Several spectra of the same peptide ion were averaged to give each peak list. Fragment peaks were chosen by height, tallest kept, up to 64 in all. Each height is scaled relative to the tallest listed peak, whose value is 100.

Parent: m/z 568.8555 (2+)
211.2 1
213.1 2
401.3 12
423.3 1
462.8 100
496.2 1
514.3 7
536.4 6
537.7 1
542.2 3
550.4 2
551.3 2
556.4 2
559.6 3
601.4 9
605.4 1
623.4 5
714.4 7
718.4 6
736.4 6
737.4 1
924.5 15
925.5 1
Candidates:
  VLPIISIPER | very high
Modifications: none
Explained intensity: 91%
Bonds covered: 5 of 9
Protein: NADP-specific glutamate dehydrogenase (gdh1, P78804)
Position in protein: 35-44
Species: Schizosaccharomyces pombe
Order not fixed by the main ion series: V1-L2, P3-I4, P8-R10
Labelled peaks: 401.3 [y3] | 423.3 [b4] | 462.8 [y8++] | 514.3 [y4] | 536.4 [b5] | 601.4 [y5] | 605.4 [b6-H2O] | 623.4 [b6] | 714.4 [y6] | 718.4 [b7-H2O] | 736.4 [b7] | 737.4 [b7 isotope] | 924.5 [y8] | 925.5 [y8 isotope]

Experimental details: The specimen is from Schizosaccharomyces pombe. These are CID spectra. Low-resolution MS/MS; allow 0.5 m/z on fragment masses.